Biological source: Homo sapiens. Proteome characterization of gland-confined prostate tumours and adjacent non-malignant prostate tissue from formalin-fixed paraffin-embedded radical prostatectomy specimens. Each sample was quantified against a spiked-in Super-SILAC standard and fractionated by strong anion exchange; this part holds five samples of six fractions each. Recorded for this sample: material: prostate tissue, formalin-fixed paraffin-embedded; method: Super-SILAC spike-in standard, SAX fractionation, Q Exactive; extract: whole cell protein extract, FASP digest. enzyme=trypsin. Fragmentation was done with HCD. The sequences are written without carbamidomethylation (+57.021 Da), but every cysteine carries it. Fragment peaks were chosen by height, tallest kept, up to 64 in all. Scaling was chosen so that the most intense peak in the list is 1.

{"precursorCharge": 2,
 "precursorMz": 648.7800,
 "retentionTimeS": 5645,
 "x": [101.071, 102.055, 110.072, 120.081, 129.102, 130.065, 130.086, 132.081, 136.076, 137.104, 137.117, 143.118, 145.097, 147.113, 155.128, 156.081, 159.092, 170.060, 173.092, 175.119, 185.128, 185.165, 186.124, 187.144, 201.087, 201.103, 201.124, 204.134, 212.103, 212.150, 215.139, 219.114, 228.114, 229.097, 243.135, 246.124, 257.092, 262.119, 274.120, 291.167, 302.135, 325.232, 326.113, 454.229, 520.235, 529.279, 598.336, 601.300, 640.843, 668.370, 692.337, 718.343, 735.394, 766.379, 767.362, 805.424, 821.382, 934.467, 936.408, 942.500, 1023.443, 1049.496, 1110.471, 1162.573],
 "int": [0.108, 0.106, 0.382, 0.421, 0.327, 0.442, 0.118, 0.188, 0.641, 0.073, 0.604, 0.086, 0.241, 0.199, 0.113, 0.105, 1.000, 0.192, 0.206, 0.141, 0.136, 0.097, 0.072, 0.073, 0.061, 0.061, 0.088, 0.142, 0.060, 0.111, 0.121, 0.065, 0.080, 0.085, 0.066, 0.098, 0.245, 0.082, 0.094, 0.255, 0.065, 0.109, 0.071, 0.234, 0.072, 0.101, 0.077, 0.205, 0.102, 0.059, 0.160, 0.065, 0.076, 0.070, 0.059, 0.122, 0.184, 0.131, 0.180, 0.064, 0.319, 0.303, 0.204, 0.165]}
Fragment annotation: 147.113 (y1), 204.134 (y2), 291.167 (y3), 454.229 (y4), 601.300 (y5), 821.382 (y7), 936.408 (y8), 1023.443 (y9), 1110.471 (y10), 274.120 (b2), 129.102 (y1-H2O), 130.086 (y1-NH3), 186.124 (y2-H2O), 246.124 (a2), 120.081 (Imm-F), 136.076 (Imm-Y), 159.092 (Imm-W)
Interpretation: WSSN(deam)GYFYSGK - 0.99
PTMs: deamidation on N4; Calculated monoisotopic mass: 1295.5459 Da; Matched intensity: 43%; Backbone bonds with an ion: 9 of 10; Protein match: TP53-binding protein 1 (TP53BP1, Q12888)